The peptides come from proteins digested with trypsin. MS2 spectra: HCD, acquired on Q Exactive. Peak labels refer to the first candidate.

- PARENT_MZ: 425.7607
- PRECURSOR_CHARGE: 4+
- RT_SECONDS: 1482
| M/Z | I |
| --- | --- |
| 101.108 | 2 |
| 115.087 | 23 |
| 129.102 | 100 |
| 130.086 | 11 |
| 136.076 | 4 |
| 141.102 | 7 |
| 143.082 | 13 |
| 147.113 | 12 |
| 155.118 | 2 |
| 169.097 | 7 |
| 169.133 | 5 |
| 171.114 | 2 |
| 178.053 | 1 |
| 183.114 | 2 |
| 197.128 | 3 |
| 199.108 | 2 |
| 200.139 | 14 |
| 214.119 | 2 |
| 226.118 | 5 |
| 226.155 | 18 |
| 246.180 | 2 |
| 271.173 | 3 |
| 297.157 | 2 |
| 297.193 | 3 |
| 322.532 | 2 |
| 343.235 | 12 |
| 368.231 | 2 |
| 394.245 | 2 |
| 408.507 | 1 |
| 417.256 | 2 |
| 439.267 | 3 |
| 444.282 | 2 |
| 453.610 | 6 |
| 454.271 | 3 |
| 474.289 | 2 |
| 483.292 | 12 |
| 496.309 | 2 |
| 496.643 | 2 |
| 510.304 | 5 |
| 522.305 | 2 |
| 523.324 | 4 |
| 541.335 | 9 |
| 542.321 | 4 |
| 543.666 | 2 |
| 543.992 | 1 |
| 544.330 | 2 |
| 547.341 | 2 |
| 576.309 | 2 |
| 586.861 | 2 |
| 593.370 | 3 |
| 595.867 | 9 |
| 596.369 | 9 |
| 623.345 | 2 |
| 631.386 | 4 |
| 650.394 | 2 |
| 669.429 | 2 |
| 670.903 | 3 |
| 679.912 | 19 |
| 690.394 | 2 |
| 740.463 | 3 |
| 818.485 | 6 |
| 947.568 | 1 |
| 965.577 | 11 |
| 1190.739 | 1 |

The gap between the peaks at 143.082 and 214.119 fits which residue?
For a gap of 71.037, the match is alanine (A), with residue mass 71.037.

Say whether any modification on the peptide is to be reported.
No, there is none to report.

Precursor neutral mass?
Neutral mass = 4 × (m/z − 1.00728) = 1699.014 Da.

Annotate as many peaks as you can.
147.11,y1
246.18,y2
343.24,y3
444.28,y4
541.34,y5
271.17,y5(2+)
669.43,y6
740.46,y7
965.58,y9
483.29,y9(2+)
322.53,y9(3+)
547.34,y10(2+)
595.87,y11(2+)
631.39,y12(2+)
679.91,y13(2+)
453.61,y13(3+)
496.31,y14(3+)
543.67,y16(3+)
143.08,b2
214.12,b3
439.27,b5
510.30,b6
368.23,b8(2+)
129.10,y1-H2O
130.09,y1-NH3
523.32,y5-H2O
947.57,y9-H2O
474.29,y9-H2O(2+)
586.86,y11-H2O(2+)
670.90,y13-H2O(2+)
115.09,a2
141.10,internal PA-CO
169.10,internal PA
169.13,internal PV-CO
171.11,internal PT-CO
197.13,internal PV
199.11,internal PT
200.14,internal AK
226.12,internal PQ
226.16,internal KP
297.16,internal PQA
297.19,internal AKP
394.25,internal KPAP
522.31,internal PKPQA
101.11,imm. K
496.64,y14(3+) iso1
596.37,y11(2+) iso1

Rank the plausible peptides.
AAAKPAPKPQAKPTPVK
Confidence: very high, 99%

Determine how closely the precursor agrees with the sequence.
That is an error of -0.5 ppm, since the calculated m/z is 425.7609.

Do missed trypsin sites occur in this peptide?
Missed sites: 0.

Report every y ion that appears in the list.
y1, y2, y3, y4, y5, y6, y7, y9, y10, y11, y12, y13, y14 and y16.

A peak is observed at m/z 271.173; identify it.
m/z 271.173 = y5(2+); the last 5 residues (PTPVK), charge 2+.